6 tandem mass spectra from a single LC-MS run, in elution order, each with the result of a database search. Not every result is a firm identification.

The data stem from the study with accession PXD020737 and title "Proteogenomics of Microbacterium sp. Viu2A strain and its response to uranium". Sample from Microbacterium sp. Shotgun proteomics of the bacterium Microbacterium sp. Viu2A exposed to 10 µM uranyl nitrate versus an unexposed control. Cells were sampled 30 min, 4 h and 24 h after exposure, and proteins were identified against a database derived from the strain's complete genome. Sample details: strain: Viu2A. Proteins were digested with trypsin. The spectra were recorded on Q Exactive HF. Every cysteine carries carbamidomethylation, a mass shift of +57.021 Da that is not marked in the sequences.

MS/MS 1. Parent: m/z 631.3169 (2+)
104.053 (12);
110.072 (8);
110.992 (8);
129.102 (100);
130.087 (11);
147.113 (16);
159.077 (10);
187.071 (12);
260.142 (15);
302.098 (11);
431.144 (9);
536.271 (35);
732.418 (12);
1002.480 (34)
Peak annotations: 104.053 is imm(M), 110.072 is imm(H), 129.102 is y1-H2O, 130.087 is y1-NH3, 147.113 is y1, 260.142 is b2, 536.271 is y4, 1002.480 is y8
ID: MKTDIHPEYK (probable, 90%)
Mods: none; Protein: Large ribosomal subunit protein bL31B (rpmE2, A0A4Y4B7S2); Precursor neutral mass: 1260.619 Da

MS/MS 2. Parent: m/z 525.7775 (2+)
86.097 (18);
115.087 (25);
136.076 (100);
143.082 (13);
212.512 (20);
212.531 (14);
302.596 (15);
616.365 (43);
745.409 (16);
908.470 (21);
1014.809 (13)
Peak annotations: 86.097 is imm(L/I), 115.087 is a2, 136.076 is imm(Y), 143.082 is b2, 616.365 is y6, 745.409 is y7, 908.470 is y8
ID: AAYEALDGLK (probable, 90%)
Mods: none; Precursor neutral mass: 1049.540 Da

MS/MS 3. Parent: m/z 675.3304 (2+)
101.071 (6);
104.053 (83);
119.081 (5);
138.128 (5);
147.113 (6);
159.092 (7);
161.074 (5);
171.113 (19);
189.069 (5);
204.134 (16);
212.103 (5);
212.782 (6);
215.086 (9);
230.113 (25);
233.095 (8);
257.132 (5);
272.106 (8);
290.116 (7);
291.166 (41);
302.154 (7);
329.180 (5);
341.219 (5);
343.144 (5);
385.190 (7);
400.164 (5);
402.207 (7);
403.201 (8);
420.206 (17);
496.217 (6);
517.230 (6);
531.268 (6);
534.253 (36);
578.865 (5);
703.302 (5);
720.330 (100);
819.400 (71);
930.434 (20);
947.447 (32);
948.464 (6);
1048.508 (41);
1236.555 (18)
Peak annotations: 101.071 is imm(Q), 104.053 is imm(M), 147.113 is y1, 159.092 is imm(W), 161.074 is internal GM-CO, 171.113 is b2, 189.069 is internal GM, 204.134 is y2, 212.103 is internal TQ-H2O, 215.086 is internal MT-H2O, 230.113 is internal TQ, 233.095 is internal MT, 272.106 is internal GMT-H2O, 290.116 is internal GMT, 291.166 is y3, 302.154 is b3, 329.180 is internal TQV, 385.190 is b4-H2O, 403.201 is b4, 420.206 is y4, 517.230 is y5-NH3, 531.268 is b5, 534.253 is y5, 703.302 is y6-NH3, 720.330 is y6, 819.400 is y7, 947.447 is y8, 1048.508 is y9, 1236.555 is y11
ID: LGMTQVWNESGK (confident, 99%)
Mods: none; Protein: Large ribosomal subunit protein uL3 (rplC, A0AAJ5V914); Precursor neutral mass: 1348.646 Da

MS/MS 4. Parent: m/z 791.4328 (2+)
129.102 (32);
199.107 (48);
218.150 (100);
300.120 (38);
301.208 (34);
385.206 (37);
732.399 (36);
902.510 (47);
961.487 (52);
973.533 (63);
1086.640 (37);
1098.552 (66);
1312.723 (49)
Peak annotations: 199.107 is b2, 385.206 is internal ELAA, 732.399 is y8, 902.510 is y10, 973.533 is y11, 1086.640 is y12, 1312.723 is y14
ID: TPAPELAAVSGGTIAAR (probable, 90%)
Mods: none; Protein: Uncharacterized protein (MLI01_03120, A0A4Y4B561); Precursor neutral mass: 1580.851 Da

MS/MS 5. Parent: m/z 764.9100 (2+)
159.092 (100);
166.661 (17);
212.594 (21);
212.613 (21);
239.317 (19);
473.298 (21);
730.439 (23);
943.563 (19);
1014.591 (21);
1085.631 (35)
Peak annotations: 159.092 is imm(W), 730.439 is y8, 943.563 is y10, 1014.591 is y11, 1085.631 is y12
ID: ADAWAANVTGVAALAK (probable, 90%)
Mods: none; Precursor neutral mass: 1527.805 Da

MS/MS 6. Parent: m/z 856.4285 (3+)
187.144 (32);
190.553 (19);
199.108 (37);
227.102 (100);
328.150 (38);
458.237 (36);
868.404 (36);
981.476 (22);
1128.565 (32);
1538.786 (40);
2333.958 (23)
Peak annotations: 328.150 is internal TPE, 458.237 is y4, 868.404 is y7, 1128.565 is y9, 1538.786 is y13
ID: VTPETMALADPEAIFIHCLPADR (possible, 60%)
Precursor neutral mass: 2566.264 Da